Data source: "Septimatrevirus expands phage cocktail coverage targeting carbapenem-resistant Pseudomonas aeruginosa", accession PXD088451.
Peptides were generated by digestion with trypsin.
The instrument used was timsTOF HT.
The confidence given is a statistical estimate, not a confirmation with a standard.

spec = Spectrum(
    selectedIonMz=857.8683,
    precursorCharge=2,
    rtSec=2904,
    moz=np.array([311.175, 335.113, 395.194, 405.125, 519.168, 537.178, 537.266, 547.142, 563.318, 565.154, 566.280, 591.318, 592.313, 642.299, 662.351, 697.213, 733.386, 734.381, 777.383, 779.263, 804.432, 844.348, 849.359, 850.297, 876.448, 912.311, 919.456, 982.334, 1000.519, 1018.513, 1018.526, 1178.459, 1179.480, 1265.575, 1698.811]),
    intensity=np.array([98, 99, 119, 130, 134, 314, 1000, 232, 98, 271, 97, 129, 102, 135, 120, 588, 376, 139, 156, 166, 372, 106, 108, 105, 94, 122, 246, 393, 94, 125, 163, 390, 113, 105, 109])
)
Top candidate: AAPAPEPVADVC[+57.0215]SDSDN
Chance of being right: 99%
PTMs: carbamidomethylation on C12
Chemical formula: C69H107N19O30S
Theoretical neutral mass: 1713.7152 Da
Precursor error: +4.0 ppm
Matched intensity: 68%
Cleavages seen: 9 of 16
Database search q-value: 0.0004
Fragment matches: [(311.175, "b4"), (335.113, "y3"), (395.194, "int(PAPE)"), (405.125, "int(SDSD)"), (519.168, "y5-H2O"), (537.178, "y5"), (537.266, "b6"), (697.213, "y6"), (733.386, "b8"), (779.263, "y7-NH3"), (804.432, "b9"), (849.359, "parent-NH3(2+)"), (919.456, "b10"), (982.334, "y9"), (1000.519, "b11-H2O"), (1018.526, "b11"), (1178.459, "y11"), (1265.575, "b13")]